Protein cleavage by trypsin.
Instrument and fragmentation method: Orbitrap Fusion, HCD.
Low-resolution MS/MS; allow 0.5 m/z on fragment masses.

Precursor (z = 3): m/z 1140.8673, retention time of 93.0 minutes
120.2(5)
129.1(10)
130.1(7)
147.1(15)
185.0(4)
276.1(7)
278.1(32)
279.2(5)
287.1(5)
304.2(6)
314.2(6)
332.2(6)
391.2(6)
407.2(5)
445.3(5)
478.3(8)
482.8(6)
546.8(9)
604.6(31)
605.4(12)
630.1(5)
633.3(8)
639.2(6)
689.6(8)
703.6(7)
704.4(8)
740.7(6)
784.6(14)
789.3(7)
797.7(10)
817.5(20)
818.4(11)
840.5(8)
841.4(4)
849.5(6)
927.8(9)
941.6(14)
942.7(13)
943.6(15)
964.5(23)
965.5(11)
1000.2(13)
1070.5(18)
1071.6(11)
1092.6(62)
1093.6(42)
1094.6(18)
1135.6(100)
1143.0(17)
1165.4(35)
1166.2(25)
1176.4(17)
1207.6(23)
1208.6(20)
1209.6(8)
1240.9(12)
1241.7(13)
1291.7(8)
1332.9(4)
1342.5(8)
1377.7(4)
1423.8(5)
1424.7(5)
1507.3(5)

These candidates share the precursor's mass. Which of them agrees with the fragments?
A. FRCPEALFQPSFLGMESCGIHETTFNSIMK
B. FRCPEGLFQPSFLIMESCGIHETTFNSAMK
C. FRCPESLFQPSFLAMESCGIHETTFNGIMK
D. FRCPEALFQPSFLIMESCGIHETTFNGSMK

A.

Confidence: 0.99
Peak assignments:
y1-H2O: 129.1
y1: 147.1
a2: 276.1
y2: 278.1
b2-NH3: 287.1
b2: 304.2
y3: 391.2
b3: 407.2
y4: 478.3
b8++: 482.8
b9++: 546.8
y10++: 604.6
b5: 633.3
y12++: 689.6
b6: 704.4
y14++ or b21+++: 784.6
b14++: 797.7
b7: 817.5
b7 M+1: 818.4
y7: 840.5
y7 M+1: 841.4
b16++: 927.8
y8: 941.6
b8: 964.5
b8 M+1: 965.5
y9: 1070.5
y9 M+1: 1071.6
b9: 1092.6
b9 M+1: 1093.6
y21++: 1165.4
b21++: 1176.4
y10: 1207.6
y10 M+1: 1208.6
b22++: 1240.9
y12: 1377.7
b12: 1423.8
b12 M+1: 1424.7